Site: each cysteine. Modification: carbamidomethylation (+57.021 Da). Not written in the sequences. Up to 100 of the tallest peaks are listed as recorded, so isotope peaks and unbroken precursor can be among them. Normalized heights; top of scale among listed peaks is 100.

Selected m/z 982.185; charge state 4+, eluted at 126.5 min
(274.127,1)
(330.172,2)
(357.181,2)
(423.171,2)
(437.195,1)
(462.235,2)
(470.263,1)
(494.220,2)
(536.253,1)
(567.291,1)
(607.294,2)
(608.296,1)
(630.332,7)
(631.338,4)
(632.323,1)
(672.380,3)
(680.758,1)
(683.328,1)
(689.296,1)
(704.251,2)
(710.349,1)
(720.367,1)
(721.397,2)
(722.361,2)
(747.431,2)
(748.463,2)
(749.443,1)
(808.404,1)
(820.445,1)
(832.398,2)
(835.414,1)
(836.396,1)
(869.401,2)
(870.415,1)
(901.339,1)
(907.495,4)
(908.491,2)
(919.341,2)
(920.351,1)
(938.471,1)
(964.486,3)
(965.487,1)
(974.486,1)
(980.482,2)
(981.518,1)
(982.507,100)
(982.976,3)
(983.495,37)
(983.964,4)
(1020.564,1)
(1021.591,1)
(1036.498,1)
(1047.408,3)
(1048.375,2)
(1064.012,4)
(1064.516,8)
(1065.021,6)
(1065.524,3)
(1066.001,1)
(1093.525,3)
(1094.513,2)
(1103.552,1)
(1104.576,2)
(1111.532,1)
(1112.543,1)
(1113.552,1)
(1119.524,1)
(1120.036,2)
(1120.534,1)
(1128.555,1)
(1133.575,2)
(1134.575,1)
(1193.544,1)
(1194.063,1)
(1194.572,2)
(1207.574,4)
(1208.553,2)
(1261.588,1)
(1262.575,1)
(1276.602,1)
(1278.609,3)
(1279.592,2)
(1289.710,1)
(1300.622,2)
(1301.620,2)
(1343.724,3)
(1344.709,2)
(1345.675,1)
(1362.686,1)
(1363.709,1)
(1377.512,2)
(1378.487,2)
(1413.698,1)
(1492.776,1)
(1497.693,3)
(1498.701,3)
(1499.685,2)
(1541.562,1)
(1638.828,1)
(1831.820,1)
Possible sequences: {"(+42.01)-MDHYDSQQTNDYMQPEEDWDRDLLLDPAWEK": "90%"}
PTMs: acetylation on the N-terminus
Molecular formula: C170H241N43O61S2
Calculated mass: 3924.6519 Da
Matched intensity: 15%
Bonds covered: 8 of 30
Species: Homo sapiens
Residues whose order the peaks leave open: M1-D5, S6-Q7, T9-D11, M13-Q14, P15-D26, P27-A28, W29-K31
Peak annotations: 1064.516 = y17²⁺ iso1 | 630.332 = y5 | 1065.021 = y17²⁺ iso2 | 1064.012 = y17²⁺ | 631.338 = y5 iso1 | 1065.524 = y17²⁺ iso3 | 1047.408 = b8 | 462.235 = y3 | 704.251 = b5 | 1377.512 = b11 | 919.341 = b7 | 901.339 = b7-H2O | 1119.524 = y18-NH3²⁺ | 920.351 = b7 iso1 | 1638.828 = y13-H2O | 680.758 = b11-NH3²⁺ | 1193.544 = y19²⁺

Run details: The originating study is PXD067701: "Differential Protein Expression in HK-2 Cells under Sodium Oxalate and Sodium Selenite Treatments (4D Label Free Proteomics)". This one is from Homo sapiens. Sample conditions: strain: HK-2; material: cells. The protein sample was treated with trypsin for digestion. Run on Q Exactive, fragmented with HCD.